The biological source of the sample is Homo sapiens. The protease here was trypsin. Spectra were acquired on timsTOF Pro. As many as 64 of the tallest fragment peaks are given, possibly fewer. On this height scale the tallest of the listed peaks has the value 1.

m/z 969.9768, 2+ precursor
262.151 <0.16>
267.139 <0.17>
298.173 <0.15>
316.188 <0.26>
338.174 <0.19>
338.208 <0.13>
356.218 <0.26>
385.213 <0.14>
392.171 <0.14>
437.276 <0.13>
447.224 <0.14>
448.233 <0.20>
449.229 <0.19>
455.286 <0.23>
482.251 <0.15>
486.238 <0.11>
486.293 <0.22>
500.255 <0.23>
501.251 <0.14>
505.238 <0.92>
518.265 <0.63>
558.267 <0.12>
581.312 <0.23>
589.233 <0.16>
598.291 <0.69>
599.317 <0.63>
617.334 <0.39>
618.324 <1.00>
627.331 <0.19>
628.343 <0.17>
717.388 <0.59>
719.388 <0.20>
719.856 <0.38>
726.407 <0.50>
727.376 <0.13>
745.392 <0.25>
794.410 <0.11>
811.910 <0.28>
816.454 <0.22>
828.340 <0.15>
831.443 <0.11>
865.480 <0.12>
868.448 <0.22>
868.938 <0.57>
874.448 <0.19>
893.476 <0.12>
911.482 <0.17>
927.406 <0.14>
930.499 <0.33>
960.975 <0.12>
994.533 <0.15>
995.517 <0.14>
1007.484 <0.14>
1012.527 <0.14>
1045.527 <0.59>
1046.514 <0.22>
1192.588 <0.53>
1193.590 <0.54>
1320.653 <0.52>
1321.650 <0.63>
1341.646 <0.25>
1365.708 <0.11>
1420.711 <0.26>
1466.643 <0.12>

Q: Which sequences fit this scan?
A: EILVGDVGQTVDDPYATF
Estimated probability: 0.99

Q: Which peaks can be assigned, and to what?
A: y5 (598.291); b7 (726.407); b3 (356.218); b14-H2O (1420.711); b13 (1341.646); b4 (455.286); b6 (627.331); y3 (338.174); b9 (911.482); y2 (267.139); y7 (828.340); b10-H2O (994.533); y8 (927.406); b10-NH3 (995.517); b10 (1012.527); b4-H2O (437.276); b3-H2O (338.208); p-H2O^2 (960.975); b9-H2O (893.476); y14-H2O (1466.643)